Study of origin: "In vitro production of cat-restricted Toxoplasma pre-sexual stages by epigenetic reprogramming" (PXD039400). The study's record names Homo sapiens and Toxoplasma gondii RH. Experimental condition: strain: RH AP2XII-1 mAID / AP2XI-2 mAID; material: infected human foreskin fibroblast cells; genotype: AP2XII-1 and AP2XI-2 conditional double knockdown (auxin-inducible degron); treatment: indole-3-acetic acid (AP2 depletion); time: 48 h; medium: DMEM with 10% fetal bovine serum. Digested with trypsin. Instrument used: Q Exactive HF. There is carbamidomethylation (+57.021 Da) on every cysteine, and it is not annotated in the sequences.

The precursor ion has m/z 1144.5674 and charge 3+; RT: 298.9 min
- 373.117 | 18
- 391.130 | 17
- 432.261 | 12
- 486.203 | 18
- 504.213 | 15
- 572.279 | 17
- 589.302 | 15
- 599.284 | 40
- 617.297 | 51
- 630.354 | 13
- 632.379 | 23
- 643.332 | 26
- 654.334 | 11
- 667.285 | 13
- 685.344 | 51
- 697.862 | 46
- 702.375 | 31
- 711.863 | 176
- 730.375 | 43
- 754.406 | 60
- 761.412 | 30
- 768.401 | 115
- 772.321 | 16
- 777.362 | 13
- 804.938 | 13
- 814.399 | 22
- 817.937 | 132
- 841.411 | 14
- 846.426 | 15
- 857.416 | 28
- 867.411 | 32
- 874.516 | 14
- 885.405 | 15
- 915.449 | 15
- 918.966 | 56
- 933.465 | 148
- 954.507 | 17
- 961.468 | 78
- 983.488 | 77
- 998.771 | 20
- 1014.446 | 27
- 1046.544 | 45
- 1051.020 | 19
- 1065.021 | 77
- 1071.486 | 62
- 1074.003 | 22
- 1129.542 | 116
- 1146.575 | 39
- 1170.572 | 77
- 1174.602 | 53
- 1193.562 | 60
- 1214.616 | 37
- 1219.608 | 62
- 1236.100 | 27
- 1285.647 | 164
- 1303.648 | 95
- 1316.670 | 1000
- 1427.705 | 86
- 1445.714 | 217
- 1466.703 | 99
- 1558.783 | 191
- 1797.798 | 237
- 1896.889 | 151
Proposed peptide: KRADVDEFPGVAHLVSDEYEQISSEALEAAR
Probability correct: 0.99
Modifications: none
Elemental formula: C148H231N41O53
Monoisotopic mass: 3430.6641 Da
Error: +4.7 ppm
Cleavages seen: 15 of 30
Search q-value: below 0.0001
Precursor neutral mass: 3430.680 Da
Residues whose order the peaks leave open: K1-E7, P9-V11, S16-D17, S24-E25, A26-R31
Assignments: 630.354 [y6]; 846.426 [y8]; 933.465 [y9]; 1046.544 [y10]; 1174.602 [y11]; 1303.648 [y12]; 1466.703 [y13]; 1797.798 [y16]; 1896.889 [y17]; 1074.003 [y19^2]; 1236.100 [y23^2]; 814.399 [b7]; 961.468 [b8]; 1214.616 [b11]; 1285.647 [b12]; 643.332 [b12^2]; 711.863 [b13^2]; 768.401 [b14^2]; 817.937 [b15^2]; 918.966 [b17^2]; 983.488 [b18^2]; 1065.021 [b19^2]; 1129.542 [b20^2]; 1193.562 [b21^2]; 915.449 [y9-H2O]
Probably co-isolated: LLCETLLEPGCQLESLWVK, charge 2, m/z 1144.59; its peaks: 432.261 [y3]; 617.297 [b5]; 632.379 [y5]; 730.375 [b6]; 761.412 [y6]; 1219.608 [y10]; 1316.670 [y11]; 1445.714 [y12]; 1558.783 [y13]